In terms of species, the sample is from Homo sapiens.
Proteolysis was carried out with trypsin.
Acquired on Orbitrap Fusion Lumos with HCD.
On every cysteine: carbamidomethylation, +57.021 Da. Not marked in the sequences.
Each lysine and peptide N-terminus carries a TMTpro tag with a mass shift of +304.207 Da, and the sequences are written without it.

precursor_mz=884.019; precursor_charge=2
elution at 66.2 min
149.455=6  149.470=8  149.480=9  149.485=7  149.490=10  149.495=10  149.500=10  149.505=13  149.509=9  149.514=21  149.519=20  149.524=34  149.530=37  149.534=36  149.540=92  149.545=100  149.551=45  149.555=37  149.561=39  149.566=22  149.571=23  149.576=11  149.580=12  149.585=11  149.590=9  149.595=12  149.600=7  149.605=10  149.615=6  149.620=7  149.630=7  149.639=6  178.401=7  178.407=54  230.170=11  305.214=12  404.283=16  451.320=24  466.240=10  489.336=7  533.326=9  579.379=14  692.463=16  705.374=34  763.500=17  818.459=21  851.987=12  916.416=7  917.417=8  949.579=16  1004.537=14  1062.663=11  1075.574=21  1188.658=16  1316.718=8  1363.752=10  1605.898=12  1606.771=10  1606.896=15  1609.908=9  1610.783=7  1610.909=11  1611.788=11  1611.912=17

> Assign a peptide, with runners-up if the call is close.
VEGDIWALQK (99%)

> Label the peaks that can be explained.
y1 = 451.320; y2 = 579.379; y3 = 692.463; y4 = 763.500; y5 = 949.579; y6 = 1062.663; y9 = 1363.752; b1 = 404.283; b2 = 533.326; b4 = 705.374; b5 = 818.459; b6 = 1004.537; b7 = 1075.574; b8 = 1188.658; b9 = 1316.718; tag ion = 305.214

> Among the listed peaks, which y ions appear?
y1, y2, y3, y4, y5, y6 and y9.

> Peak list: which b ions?
b1, b2, b4, b5, b6, b7, b8 and b9.

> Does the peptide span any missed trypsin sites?
None were missed.

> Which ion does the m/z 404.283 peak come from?
m/z 404.283, ion b1, the first residue (V), charge 1+.